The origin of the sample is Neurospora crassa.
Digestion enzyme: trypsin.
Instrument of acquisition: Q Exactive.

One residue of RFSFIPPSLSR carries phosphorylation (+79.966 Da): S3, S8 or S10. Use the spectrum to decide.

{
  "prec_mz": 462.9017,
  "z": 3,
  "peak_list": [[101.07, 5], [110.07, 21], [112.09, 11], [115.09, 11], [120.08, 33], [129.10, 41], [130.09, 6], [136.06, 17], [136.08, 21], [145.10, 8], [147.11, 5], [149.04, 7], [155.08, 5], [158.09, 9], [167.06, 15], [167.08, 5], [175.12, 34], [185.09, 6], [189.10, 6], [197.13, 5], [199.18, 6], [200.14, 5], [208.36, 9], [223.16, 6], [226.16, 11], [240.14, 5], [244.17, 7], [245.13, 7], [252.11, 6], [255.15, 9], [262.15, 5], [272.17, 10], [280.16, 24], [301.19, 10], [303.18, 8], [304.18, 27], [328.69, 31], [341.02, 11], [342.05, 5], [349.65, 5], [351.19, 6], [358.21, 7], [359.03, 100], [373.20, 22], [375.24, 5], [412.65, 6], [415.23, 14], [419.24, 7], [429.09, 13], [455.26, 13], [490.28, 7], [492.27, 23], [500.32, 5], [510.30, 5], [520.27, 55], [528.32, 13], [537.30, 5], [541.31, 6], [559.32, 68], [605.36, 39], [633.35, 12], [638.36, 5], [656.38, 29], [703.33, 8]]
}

The evidence from y6 2+ at 328.69, y5 at 559.32 and y6 at 656.38 fits S3 and not S8. The modification must be on S3, not on S10, to fit y6 2+ at 328.69, y5 at 559.32 and y6 at 656.38. The site is S3: RFS[+79.9663]FIPPSLSR.

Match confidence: 99%
Peak labels:
- 112.09: imm. R-NH3
- 120.08: imm. F
- 158.09: y1-NH3
- 175.12: y1
- 245.13: y2-NH3
- 262.15: y2
- 280.16: y5 2+
- 304.18: b2
- 328.69: y6 2+
- 358.21: y3-NH3
- 373.20: b3-H3PO4
- 375.24: y3
- 455.26: internal FIPP
- 520.27: b4-H3PO4
- 541.31: y5-H2O
- 559.32: y5
- 633.35: b5-H3PO4
- 638.36: y6-H2O
- 656.38: y6